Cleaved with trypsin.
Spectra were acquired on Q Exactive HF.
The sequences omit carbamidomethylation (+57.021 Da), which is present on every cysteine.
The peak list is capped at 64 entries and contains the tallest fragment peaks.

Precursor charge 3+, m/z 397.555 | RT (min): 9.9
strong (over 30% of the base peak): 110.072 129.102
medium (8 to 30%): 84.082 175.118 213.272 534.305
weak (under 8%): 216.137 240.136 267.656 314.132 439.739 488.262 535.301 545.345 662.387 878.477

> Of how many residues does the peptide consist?
10 residues in total.

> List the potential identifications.
SKPSEKPVYR
Assignment confidence: high

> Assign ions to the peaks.
175.118 y1 +R, 534.305 y4 +PVY, 267.656 y4^2, 662.387 y5 +K, 878.477 y7 +SE, 439.739 y7^2, 488.262 y8^2 +P, 216.137 b2 +SK, 314.132 internal-PSE, 84.082 imm(K-NH3)

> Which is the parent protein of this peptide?
Prenylcysteine lyase domain-containing protein (DPMN_011423, A0A9D4N3L3), residues 391 to 400.

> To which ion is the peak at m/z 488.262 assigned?
It is y8^2 at m/z 488.262: the last 8 residues (PSEKPVYR), charge 2+.

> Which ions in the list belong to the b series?
b2.